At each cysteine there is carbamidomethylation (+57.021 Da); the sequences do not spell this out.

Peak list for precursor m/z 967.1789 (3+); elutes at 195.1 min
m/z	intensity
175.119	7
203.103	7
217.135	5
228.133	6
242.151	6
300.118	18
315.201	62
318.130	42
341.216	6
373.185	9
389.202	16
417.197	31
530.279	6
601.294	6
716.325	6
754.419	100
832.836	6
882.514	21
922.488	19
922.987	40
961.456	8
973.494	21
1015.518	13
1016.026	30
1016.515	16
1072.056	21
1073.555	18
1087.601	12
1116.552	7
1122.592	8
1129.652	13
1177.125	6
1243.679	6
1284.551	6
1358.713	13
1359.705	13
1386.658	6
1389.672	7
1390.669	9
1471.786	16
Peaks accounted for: 175.119 = y1 +R; 754.419 = y7; 882.514 = y8 +K; 1243.679 = y11 +DFV; 1358.713 = y12 +D; 1471.786 = y13 +L; 922.488 = y16²⁺ +PFQ; 1015.518 = y18²⁺ +GE; 1072.056 = y19²⁺ +L; 203.103 = b2 +TT; 318.130 = b3 +D; 417.197 = b4 +V; 530.279 = b5 +I; 1073.555 = b19²⁺; 300.118 = b3-H2O; 389.202 = a4; 228.133 = internal QV; 242.151 = internal IQ; 341.216 = internal VIQ; 373.185 = internal PFQ; 601.294 = internal PFQLD; 716.325 = internal PFQLDD; 922.987 = y16²⁺ M+1; 1016.026 = y18²⁺ M+1; 1359.705 = y12 M+1
Interpretation: TTDVIQVLGEPFQLDDFVKPPQLGSR
Chance of being right: 99%
Also possible: none close
PTMs: none; Monoisotopic mass: 2898.5127 Da; Explained intensity: 71%; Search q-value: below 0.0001; Species: Pseudomonas aeruginosa; Precursor neutral mass: 2898.515 Da; Order not shown by the fragments: Q6-V7, G9-E10, P11-Q13, D16-V18, P20-S25

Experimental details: The biological material was derived from Pseudomonas aeruginosa PAO1. Conditions of this sample: material: cells; medium: M9 minimal medium; time: 16 h (mid-log phase). Proteolytic enzyme: trypsin. The data come from Q Exactive.